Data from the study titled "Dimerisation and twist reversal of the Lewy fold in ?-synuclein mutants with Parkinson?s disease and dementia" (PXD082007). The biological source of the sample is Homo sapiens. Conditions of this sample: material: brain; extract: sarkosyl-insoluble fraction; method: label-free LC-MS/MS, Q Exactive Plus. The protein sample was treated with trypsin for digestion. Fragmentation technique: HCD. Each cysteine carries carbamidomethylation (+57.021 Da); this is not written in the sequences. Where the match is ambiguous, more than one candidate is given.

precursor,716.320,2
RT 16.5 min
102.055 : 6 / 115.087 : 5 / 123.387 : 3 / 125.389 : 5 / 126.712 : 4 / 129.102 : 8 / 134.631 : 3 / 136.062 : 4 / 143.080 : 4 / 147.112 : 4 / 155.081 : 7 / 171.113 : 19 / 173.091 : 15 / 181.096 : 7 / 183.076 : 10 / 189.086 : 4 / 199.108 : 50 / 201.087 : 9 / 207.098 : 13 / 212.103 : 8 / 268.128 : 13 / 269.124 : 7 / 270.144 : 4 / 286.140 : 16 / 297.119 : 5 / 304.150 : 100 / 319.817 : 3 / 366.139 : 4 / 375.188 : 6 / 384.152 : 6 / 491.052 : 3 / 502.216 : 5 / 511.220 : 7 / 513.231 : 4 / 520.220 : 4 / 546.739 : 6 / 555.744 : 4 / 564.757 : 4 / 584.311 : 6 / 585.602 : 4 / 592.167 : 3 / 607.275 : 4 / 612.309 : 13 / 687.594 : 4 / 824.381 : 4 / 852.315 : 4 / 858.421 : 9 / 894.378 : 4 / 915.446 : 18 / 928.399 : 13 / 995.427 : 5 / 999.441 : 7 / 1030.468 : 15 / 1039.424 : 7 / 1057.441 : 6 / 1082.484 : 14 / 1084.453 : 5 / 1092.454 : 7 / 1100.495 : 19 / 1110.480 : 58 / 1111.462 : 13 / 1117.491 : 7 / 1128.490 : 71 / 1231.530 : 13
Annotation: 207.098 [y2], 304.150 [y3], 375.188 [y4], 858.421 [y8], 915.446 [y9], 1030.468 [y10], 1117.491 [y11], 201.087 [b2], 1057.441 [b11], 1128.490 [b12], 564.757 [b12²⁺], 189.086 [y2-H2O], 286.140 [y3-H2O], 1100.495 [y11-NH3], 607.275 [y13-H2O²⁺], 183.076 [b2-H2O], 297.119 [b4-H2O], 384.152 [b5-H2O], 1039.424 [b11-H2O], 520.220 [b11-H2O²⁺], 1110.480 [b12-H2O], 1111.462 [b12-NH3], 555.744 [b12-H2O²⁺], 102.055 [a1], 173.091 [a2], 155.081 [int. GP], 171.113 [int. PT-CO], 181.096 [int. PT-H2O], 199.108 [int. PT], 270.144 [int. TAP]
Assignment: EAGGSDGPRETAPTS
Certainty: high, 99%
Formula: C56H90N18O26
Calculated monoisotopic mass: 1430.6274 Da
Intensity explained: 71%
Bond coverage: 8 of 14
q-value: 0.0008
Protein: Heat shock 70 kDa protein 12A (HSPA12A, O43301)
Position in protein: 5-19
Taxon: Homo sapiens
Peptide ends: one end was not made by the enzyme
Residues whose order the peaks leave open: E1-A2, P8-T11, T14-S15